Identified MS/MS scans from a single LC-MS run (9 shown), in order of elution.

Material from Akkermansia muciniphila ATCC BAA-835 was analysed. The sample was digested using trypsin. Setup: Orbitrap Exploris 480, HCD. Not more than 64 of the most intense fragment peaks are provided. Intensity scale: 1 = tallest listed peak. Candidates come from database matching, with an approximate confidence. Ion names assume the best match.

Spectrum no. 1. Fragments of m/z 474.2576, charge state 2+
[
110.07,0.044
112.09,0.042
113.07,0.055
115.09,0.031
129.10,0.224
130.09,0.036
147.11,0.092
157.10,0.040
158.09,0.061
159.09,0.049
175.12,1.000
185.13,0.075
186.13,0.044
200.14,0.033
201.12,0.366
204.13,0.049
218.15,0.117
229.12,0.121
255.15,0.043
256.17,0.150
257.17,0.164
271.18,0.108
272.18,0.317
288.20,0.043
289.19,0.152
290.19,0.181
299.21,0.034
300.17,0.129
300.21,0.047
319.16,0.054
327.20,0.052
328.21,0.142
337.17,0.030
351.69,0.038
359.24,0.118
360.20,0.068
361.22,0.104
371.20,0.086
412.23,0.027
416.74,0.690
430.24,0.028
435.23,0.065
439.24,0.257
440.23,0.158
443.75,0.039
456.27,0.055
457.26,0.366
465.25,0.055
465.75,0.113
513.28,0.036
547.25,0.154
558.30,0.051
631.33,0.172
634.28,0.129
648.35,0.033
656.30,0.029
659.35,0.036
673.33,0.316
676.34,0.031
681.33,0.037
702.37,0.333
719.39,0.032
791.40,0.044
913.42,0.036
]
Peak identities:
imm. R-NH3 112.09
y1-NH3 158.09
y1 175.12
internal-LA 185.13
a2 201.12
b2 229.12
y2-NH3 255.15
y2 272.18
y6-NH3 2+ 351.69
y6 2+ 360.20
y7 2+ 416.74
y3 435.23
precursor-H2O 2+ 465.25
precursor-NH3 2+ 465.75
b5 513.28
y5-NH3 631.33
y5 648.35
b6 676.34
y6-NH3 702.37
y6 719.39
Putative peptide: DLAGRYPR (0.99)
Looks chimeric with: TRTAQDISPMDGK (3+, m/z 473.90): y1 147.11, y2 204.13, y3 319.16, y5 547.25, b5 558.30, y6 634.28, b6 673.33

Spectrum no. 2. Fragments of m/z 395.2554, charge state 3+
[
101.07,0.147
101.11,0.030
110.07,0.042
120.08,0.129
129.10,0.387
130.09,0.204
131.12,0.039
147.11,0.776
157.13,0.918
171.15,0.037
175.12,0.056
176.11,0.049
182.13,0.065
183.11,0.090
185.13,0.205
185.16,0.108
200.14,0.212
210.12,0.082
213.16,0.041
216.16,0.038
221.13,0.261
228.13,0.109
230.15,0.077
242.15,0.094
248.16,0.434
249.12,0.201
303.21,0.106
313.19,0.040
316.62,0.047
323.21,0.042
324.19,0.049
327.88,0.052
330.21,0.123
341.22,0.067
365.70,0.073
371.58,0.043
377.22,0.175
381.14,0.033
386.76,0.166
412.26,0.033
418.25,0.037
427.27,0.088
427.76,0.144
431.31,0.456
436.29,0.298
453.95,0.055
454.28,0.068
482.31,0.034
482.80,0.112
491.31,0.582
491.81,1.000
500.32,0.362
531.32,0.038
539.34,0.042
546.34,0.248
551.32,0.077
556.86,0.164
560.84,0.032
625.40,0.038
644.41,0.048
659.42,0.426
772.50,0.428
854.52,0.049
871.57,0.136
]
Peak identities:
imm. Q 101.07
imm. K 101.11
y1-H2O 129.10
y1-NH3 130.09
y1 147.11
a2 157.13
b2 185.13
internal-VI-CO 185.16
internal-QV-CO 200.14
internal-VI 213.16
y3 2+ 216.16
internal-QV 228.13
internal-LQ 242.15
y2 303.21
b3 313.19
y5 2+ 330.21
internal-LQV 341.22
y9 3+ 371.58
y6 2+ 386.76
b4 412.26
y3 431.31
y7 2+ 436.29
y8-H2O 2+ 491.31
y8-NH3 2+ 491.81
y8 2+ 500.32
y4 546.34
y9 2+ 556.86
y5 659.42
y6 772.50
y7 871.57
Putative peptide: ALQVILDKRK (0.99)

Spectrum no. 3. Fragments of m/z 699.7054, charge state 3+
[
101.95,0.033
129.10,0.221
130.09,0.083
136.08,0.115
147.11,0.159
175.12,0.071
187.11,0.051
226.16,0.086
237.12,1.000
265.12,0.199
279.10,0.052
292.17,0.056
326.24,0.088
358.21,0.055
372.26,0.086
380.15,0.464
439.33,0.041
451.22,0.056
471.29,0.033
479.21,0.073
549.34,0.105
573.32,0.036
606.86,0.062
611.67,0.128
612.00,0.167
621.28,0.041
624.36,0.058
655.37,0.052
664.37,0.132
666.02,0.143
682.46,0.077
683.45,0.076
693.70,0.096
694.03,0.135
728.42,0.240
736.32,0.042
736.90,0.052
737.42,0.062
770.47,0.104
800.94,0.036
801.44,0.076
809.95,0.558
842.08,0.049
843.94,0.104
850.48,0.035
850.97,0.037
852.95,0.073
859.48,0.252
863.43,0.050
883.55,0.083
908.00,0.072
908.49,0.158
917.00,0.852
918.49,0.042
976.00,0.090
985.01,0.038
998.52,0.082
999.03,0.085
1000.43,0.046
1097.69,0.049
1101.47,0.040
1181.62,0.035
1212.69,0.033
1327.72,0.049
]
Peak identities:
y1-H2O 129.10
y1-NH3 130.09
imm. Y 136.08
y1 147.11
internal-PK 226.16
a2 237.12
b2 265.12
internal-YD 279.10
internal-YK 292.17
y3 372.26
b3 380.15
a4 451.22
b4 479.21
y9 2+ 549.34
y10 2+ 606.86
y15 3+ 611.67
y15 3+ isotope 612.00
y11-H2O 2+ 655.37
y11 2+ 664.37
y16 3+ 666.02
precursor-H2O 3+ 693.70
precursor-NH3 3+ 694.03
y12 2+ 728.42
y6 770.47
y13-H2O 2+ 800.94
y13-NH3 2+ 801.44
y13 2+ 809.95
y14-H2O 2+ 850.48
y14-NH3 2+ 850.97
y14 2+ 859.48
b14 2+ 863.43
y7 883.55
y15-H2O 2+ 908.00
y15-NH3 2+ 908.49
y15 2+ 917.00
b16 2+ 976.00
b8 1000.43
b9 1101.47
Putative peptide: TYDVYKDDTLLNRQPKK (0.99)

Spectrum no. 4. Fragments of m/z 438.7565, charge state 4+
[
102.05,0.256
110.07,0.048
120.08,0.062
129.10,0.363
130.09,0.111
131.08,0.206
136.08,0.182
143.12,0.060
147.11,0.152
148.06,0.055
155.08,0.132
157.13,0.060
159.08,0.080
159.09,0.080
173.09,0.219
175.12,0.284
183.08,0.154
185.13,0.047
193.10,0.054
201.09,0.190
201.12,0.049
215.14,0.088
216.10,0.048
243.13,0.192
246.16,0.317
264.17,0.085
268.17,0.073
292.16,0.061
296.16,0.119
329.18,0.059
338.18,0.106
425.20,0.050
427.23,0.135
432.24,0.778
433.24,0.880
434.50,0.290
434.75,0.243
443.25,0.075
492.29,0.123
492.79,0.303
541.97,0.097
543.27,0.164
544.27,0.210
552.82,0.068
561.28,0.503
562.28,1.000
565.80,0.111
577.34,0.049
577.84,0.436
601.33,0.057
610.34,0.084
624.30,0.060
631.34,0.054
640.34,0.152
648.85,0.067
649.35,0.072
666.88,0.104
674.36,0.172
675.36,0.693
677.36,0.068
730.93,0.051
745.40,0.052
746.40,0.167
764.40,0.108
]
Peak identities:
imm. E 102.05
y1-H2O 129.10
y1-NH3 130.09
imm. Y 136.08
y1 147.11
a2 264.17
b2 292.16
precursor-NH3 4+ 434.50
precursor-NH3 4+ isotope 434.75
y13 3+ 541.97
y9 2+ 552.82
y10-H2O 2+ 601.33
y10 2+ 610.34
b5-NH3 631.34
b10-NH3 2+ 640.34
b10 2+ 648.85
b10 2+ isotope 649.35
y11 2+ 666.88
y12 2+ 730.93
b12-NH3 2+ 745.40
Putative peptide: KYKLDVERYTPLVK (0.90)

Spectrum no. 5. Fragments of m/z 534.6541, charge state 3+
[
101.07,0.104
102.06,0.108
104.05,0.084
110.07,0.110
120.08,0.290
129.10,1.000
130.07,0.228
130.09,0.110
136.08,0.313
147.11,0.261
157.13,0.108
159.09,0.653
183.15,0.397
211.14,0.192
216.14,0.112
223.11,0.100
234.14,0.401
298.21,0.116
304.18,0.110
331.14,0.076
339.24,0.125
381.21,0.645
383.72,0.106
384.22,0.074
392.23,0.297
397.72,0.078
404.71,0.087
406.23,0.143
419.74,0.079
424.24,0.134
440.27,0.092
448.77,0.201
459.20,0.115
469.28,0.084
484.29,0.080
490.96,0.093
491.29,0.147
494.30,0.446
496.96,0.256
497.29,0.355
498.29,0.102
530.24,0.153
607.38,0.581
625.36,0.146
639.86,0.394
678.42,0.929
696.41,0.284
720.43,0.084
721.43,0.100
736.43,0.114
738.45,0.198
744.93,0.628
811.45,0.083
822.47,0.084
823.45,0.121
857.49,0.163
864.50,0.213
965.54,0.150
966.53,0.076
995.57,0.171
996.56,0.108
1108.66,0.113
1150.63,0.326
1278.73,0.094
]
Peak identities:
imm. Q 101.07
imm. F 120.08
y1-H2O 129.10
y1-NH3 130.09
y1 147.11
imm. W 159.09
a2 183.15
b2 211.14
y2-H2O 216.14
y2 234.14
internal-ALI 298.21
internal-PLK 339.24
y3 381.21
y7-NH3 2+ 424.24
internal-WALI 484.29
y4 494.30
y13 3+ 496.96
y13 3+ isotope 497.29
b9 2+ 498.29
y5 607.38
internal-PLKGQT 625.36
y11 2+ 639.86
y6 678.42
y12 2+ 696.41
b7-NH3 721.43
b7 738.45
y13 2+ 744.93
y7 864.50
y8 965.54
b9 995.57
b10 1108.66
y10 1150.63
Putative peptide: LPLKGQTWALIFSK (0.99)

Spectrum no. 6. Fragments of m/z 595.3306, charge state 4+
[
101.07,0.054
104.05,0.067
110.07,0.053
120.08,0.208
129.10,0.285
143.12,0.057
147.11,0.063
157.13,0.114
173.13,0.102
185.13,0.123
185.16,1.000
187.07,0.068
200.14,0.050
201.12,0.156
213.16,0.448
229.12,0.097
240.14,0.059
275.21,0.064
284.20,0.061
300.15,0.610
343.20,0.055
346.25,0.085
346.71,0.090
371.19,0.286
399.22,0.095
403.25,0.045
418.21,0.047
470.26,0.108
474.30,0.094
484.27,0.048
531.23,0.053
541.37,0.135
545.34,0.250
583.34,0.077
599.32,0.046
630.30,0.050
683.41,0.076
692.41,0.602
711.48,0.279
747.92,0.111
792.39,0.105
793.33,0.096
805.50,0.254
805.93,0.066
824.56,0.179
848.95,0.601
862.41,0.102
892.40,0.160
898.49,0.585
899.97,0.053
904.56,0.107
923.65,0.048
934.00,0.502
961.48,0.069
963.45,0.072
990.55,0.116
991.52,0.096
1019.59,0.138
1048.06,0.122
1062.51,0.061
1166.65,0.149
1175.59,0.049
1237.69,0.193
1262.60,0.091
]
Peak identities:
imm. Q 101.07
imm. F 120.08
y1-H2O 129.10
y1 147.11
a2 185.16
internal-AD 187.07
internal-KA 200.14
internal-DL-CO 201.12
b2 213.16
internal-DL 229.12
y2 275.21
b3 284.20
internal-LAD 300.15
y3 346.25
y6 2+ 346.71
internal-ADLA 371.19
b4 399.22
y7 2+ 403.25
internal-FAQA 418.21
y4 474.30
y5 545.34
b6 583.34
y16 3+ 599.32
y6 692.41
y13 2+ 747.92
y7 805.50
y15 2+ 848.95
y16 2+ 898.49
y8 904.56
y17 2+ 934.00
y18 2+ 990.55
y9 1019.59
y19 2+ 1048.06
y10 1166.65
y11 1237.69
Putative peptide: VLADLAVSDEKAFDVIFAQAKK (0.99)
Looks chimeric with: MEKPFTQVLGLPALLK (3+, m/z 595.68): y5 541.37, y7 711.48, y8 824.56, b7 862.41, b8 961.48

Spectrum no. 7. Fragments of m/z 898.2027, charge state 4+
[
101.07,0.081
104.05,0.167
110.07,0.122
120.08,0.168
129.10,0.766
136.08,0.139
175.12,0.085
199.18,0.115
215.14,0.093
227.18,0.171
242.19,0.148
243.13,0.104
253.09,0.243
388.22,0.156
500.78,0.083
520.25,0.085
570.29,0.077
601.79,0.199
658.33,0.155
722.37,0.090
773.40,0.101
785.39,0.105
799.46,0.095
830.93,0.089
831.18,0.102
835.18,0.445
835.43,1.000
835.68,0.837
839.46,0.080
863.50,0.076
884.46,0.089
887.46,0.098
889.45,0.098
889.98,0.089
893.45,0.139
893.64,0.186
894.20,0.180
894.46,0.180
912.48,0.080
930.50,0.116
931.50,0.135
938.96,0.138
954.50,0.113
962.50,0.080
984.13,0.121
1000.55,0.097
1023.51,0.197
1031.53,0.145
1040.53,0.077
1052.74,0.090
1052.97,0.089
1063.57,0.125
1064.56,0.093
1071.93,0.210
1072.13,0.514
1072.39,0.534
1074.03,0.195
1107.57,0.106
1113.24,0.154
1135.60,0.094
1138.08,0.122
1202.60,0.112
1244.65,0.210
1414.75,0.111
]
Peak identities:
imm. Q 101.07
imm. M 104.05
imm. H 110.07
imm. F 120.08
imm. Y 136.08
y1 175.12
b2 253.09
y8 2+ 500.78
b8 2+ 520.25
b9 2+ 601.79
b10 2+ 658.33
b11 2+ 722.37
y29 4+ 835.18
y29 4+ isotope 835.43
y29 4+ 2nd isotope 835.68
y7 863.50
y8 1000.55
y19 2+ 1023.51
y20 2+ 1074.03
y29 3+ 1113.24
y21 2+ 1138.08
y10 1202.60
Putative peptide: HDPRYLQEYIKTGINMAQSAASDHDFTVLIR (0.90)

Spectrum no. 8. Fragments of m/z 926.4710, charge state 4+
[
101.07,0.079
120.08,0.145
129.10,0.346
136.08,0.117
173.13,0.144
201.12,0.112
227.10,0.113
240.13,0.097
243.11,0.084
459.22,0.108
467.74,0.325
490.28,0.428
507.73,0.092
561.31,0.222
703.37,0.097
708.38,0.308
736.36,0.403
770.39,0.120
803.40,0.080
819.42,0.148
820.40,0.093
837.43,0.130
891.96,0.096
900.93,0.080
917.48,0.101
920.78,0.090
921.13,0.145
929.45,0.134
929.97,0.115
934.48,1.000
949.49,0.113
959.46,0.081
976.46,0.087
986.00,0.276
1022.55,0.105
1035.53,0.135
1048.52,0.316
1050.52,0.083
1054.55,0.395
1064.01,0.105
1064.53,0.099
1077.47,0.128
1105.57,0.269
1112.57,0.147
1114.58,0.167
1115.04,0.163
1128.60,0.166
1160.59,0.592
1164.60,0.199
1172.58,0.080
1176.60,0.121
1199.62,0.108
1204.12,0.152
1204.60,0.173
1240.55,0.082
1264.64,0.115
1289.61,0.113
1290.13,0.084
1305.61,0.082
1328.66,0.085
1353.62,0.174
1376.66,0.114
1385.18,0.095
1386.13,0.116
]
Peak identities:
imm. Q 101.07
imm. F 120.08
imm. Y 136.08
internal-TV-CO 173.13
internal-TV 201.12
internal-PE 227.10
internal-QN 243.11
y8 2+ 467.74
y4 490.28
y5 561.31
y6 708.38
b6 736.36
b14 2+ 819.42
y7-NH3 820.40
y7 837.43
b15 2+ 900.93
b16 2+ 929.45
y8 934.48
b17 2+ 986.00
b18 2+ 1035.53
y9 1048.52
b9 1077.47
b20-H2O 2+ 1105.57
b20 2+ 1114.58
y10 1176.60
b22 2+ 1199.62
b10 1240.55
y11 1305.61
b11 1353.62
y12 1376.66
b25 2+ 1385.18
Putative peptide: TDSRYLPEDYLGKVYGIVGTVAEQNPEFAPFAR (0.99)

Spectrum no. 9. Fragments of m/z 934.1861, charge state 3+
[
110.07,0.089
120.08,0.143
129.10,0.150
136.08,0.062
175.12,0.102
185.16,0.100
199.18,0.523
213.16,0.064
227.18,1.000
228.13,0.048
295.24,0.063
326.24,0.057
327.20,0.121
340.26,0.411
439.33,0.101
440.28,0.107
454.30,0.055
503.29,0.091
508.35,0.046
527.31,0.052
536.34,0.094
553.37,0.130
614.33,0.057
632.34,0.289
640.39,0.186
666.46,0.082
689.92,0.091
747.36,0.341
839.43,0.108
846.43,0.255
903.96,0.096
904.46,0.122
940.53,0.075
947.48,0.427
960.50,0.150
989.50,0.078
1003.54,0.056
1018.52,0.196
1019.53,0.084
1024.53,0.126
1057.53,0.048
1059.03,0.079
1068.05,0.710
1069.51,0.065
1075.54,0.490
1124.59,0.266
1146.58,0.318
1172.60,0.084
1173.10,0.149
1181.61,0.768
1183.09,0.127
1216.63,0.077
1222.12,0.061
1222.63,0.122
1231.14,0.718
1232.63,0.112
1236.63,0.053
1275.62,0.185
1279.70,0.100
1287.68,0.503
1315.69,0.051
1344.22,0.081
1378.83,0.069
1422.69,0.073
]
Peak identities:
imm. F 120.08
y1 175.12
internal-IV-CO 185.16
a2 199.18
internal-IV 213.16
b2 227.18
internal-NL 228.13
internal-LIV 326.24
internal-IVN 327.20
b3 340.26
b4 439.33
internal-LIVN 440.28
y4 503.29
b5-NH3 536.34
b5 553.37
y5-H2O 614.33
y5 632.34
b11 2+ 640.39
b6 666.46
b12 2+ 689.92
y6 747.36
y15 2+ 839.43
y7 846.43
y16 2+ 903.96
y16 2+ isotope 904.46
y8 947.48
y17 2+ 960.50
y9 1018.52
y18 2+ 1024.53
y10-H2O 1057.53
y19-H2O 2+ 1059.03
y19 2+ 1068.05
y10 1075.54
y20 2+ 1124.59
y11 1146.58
y21-H2O 2+ 1172.60
y21-NH3 2+ 1173.10
y21 2+ 1181.61
y22-H2O 2+ 1222.12
y22-NH3 2+ 1222.63
y22 2+ 1231.14
y12 1275.62
y23 2+ 1287.68
y24 2+ 1344.22
b12 1378.83
y13 1422.69
Putative peptide: ILIVNLSQLERVFEAGATVDENTLR (0.90)